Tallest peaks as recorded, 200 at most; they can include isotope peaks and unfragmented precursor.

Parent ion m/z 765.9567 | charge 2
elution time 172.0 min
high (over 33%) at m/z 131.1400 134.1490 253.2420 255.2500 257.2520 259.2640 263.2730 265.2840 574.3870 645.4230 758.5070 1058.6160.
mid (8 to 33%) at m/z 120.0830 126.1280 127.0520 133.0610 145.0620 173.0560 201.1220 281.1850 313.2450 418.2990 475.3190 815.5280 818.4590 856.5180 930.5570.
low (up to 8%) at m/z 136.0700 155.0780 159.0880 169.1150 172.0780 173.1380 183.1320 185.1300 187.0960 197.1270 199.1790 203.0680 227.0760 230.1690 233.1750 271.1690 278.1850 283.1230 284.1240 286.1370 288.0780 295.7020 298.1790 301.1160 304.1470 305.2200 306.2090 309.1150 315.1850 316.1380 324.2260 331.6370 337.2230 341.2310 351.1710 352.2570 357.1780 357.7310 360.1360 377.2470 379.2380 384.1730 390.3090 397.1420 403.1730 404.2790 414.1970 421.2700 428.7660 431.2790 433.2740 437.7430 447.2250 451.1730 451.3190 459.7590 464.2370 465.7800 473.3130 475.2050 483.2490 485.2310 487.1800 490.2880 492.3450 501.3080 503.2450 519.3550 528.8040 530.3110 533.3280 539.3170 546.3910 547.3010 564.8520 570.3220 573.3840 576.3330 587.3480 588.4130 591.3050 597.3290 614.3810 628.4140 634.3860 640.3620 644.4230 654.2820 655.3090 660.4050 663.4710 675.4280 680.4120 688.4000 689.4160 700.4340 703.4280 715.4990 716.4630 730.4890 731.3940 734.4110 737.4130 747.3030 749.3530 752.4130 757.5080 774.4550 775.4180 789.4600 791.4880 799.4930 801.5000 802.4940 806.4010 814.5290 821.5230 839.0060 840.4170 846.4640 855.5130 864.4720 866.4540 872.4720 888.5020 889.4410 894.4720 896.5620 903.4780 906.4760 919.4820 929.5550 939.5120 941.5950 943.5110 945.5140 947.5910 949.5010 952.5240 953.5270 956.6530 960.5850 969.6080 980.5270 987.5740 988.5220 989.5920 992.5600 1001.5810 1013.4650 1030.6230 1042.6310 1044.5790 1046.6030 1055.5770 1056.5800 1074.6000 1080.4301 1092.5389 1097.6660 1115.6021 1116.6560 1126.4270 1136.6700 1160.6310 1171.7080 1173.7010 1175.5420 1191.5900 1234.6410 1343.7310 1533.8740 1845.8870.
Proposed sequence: [+304.2071]-IGVAIGDQILDL [0.99]
Mass error: -0.1 ppm | Share of listed intensity explained: 37% | Bond coverage: 9 of 11 | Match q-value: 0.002 | Stretches of unproven order: L10-L12
Identified fragments: 126.13 is tag reporter | 131.14 is tag reporter | 134.15 is tag reporter | 286.14 is int IGD | 301.12 is int GDQ | 357.18 is int DQI | 414.20 is int IGDQ | 418.30 is b1 | 475.32 is b2 | 546.39 is a3 | 574.39 is b3 | 645.42 is b4 | 758.51 is b5 | 815.53 is b6 | 930.56 is b7 | 939.51 is y9-H2O | 1030.62 is a8 | 1058.62 is b8 | 1171.71 is b9

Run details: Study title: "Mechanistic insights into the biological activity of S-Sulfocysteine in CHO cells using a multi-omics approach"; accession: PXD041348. The sample was sourced from Cricetulus griseus. Cell pellets lysed in RIPA, reduced/alkylated, on-bead trypsin digestion (KingFisher), TMTpro 16plex labeling, mixed, high-pH reversed-phase fractionation; nanoLC on Aurora C18 column with timsTOF Pro in DDA-PASEF positive mode. Experimental condition: run type: fraction series; strain: CHO-K1 GS; material: cells; extract: tryptic peptides, high pH reversed-phase fraction; fraction: fraction 3. Digest: trypsin. The measurements were made on timsTOF Pro.